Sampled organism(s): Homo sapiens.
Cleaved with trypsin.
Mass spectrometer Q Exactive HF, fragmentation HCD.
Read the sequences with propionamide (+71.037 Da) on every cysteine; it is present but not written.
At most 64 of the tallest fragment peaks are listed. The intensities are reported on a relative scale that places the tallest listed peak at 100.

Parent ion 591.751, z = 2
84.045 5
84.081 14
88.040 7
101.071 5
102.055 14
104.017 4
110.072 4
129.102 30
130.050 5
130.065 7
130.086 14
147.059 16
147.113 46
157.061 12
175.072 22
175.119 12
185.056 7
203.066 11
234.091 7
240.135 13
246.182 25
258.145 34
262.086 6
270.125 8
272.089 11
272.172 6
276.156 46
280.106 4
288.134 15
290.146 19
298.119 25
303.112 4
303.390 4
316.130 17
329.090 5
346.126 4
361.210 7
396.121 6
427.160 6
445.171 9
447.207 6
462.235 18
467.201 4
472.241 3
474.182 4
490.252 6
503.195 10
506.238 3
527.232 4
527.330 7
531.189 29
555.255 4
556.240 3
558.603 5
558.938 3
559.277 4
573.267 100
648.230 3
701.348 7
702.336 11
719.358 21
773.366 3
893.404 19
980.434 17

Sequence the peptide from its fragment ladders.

The precursor m/z of 591.751 at charge 2+ translates to a neutral mass of 1181.487 Da.

We read the y series from the C-terminus, starting from water plus a proton (19.018):
y1 147.113: +128.095 = K
y2 246.182: +99.069 = V
y3 361.210: +115.028 = D
y4 490.252: +129.042 = E
y6 719.358: +229.106 = perhaps Q + T (order unknown)
y7 893.404: +174.046 = C(+71.04)
y8 980.434: +87.030 = S
Intact peptide (MH+) less the final y ion: 202.06 = perhaps A + M, or D + S (order unknown)

Putting the steps together: (202.06 Da)SC(229.106 Da)EDVK. This is not a full sequence.

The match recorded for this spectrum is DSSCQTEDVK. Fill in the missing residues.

202.06: DS, 202.059 by calculation
229.106: QT, 229.106 by calculation
The peptide's calculated mass is 1181.487 Da.

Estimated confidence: 0.99
Explained peaks: 84.045 Imm-E-H2O | 84.081 Imm-K-NH3 | 88.040 a1 | 101.071 Imm-Q | 102.055 Imm-E | 129.102 y1-H2O | 130.086 y1-NH3 | 147.113 y1 | 175.072 a2 | 185.056 b2-H2O | 203.066 b2 | 246.182 y2 | 272.089 b3-H2O | 346.126 internal TED | 361.210 y3 | 447.207 y7^2 | 472.241 y4-H2O | 474.182 internal QTED | 490.252 y4 | 701.348 y6-H2O | 702.336 y6-NH3 | 719.358 y6 | 893.404 y7 | 980.434 y8